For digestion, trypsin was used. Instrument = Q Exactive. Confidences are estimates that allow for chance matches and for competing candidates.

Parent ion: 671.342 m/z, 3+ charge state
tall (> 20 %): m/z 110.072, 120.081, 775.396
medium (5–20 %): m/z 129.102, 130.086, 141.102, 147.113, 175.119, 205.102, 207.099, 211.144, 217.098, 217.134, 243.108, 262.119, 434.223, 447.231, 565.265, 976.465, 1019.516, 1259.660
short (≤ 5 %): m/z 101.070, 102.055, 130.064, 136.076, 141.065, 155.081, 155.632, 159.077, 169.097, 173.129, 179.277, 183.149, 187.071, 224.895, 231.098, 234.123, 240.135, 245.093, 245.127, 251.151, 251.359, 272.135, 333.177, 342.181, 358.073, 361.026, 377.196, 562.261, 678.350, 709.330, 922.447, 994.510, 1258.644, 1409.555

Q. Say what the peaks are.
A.
147.113: y1 +K
333.177: y3 +GE
434.223: y4 +T
565.265: y5 +M
678.350: y6 +L
775.396: y7 +P
1019.516: y9 +PF
1258.644: y12 +PAA
262.119: b2 +FN
922.447: b8
129.102: y1-H2O
130.086: y1-NH3
245.093: b2-NH3
976.465: b9-NH3
234.123: a2
141.065: internal TG-H2O
141.102: internal PA-CO
159.077: internal TG
169.097: internal PA
183.149: internal PL-CO
187.071: internal GE
211.144: internal PL
217.134: internal PF-CO
240.135: internal PAA
243.108: internal NQ
245.127: internal PF
251.151: internal LH
342.181: internal PFP
101.070: Imm-Q
102.055: Imm-E
110.072: Imm-H
120.081: Imm-F

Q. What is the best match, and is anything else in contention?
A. FNQNLHPAAPFPLMTGEK [99%]